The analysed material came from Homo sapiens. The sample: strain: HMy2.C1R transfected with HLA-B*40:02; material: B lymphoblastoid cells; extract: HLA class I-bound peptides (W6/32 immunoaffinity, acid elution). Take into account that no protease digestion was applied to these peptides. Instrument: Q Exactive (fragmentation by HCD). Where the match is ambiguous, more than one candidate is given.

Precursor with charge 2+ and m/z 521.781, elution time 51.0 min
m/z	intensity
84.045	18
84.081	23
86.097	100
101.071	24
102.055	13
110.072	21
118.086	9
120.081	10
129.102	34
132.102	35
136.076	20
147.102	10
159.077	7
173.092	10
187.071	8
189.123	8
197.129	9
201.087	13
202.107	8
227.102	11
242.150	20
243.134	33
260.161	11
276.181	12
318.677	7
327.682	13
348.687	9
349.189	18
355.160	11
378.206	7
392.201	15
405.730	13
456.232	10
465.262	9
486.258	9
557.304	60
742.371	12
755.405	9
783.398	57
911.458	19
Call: AERLSPEQL 99%
Formula: C44H75N13O16
Theoretical neutral mass: 1041.5455 Da
Matched intensity: 67%
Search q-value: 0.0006
Source protein: Phosphorylase b kinase gamma catalytic chain, liver/testis isoform (PHKG2, P15735)
Protein's organism: Homo sapiens
Order not fixed by the main ion series: A1-E2, R3-S5
Interpreted peaks: 84.045 [E-H2O immonium], 86.097 [L/I immonium], 101.071 [Q immonium], 102.055 [E immonium], 132.102 [y1+], 173.092 [a2+], 201.087 [b2+], 227.102 [internal-PE], 242.150 [y2-H2O+], 243.134 [y2-NH3+], 260.161 [y2+], 318.677 [b6-H2O++], 327.682 [b6++], 355.160 [internal-PEQ], 392.201 [b7++], 456.232 [b8++], 486.258 [y4+], 557.304 [b5+], 755.405 [a7+], 783.398 [b7+], 911.458 [b8+]